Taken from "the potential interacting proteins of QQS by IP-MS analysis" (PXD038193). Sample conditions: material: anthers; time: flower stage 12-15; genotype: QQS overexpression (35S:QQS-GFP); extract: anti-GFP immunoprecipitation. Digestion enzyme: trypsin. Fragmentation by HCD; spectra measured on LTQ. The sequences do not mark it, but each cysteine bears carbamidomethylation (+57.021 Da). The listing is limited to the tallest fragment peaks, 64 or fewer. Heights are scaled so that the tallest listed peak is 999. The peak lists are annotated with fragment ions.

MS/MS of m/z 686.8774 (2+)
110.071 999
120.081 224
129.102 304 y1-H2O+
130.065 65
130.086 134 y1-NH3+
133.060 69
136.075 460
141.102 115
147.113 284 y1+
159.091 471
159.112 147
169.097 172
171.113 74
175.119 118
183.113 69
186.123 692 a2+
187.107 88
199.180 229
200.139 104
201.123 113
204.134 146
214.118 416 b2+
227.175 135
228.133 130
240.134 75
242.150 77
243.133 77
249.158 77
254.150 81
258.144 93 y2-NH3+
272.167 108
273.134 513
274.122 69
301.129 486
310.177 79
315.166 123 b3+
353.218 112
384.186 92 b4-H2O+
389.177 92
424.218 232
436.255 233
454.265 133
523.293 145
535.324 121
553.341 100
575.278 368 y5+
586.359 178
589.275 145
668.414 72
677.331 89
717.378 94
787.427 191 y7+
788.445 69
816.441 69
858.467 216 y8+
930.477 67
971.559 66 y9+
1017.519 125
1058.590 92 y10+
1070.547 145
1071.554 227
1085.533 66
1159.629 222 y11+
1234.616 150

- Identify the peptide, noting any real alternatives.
  NVTSLAVLGENQK
P(correct): 0.99
Not ruled out: none in contention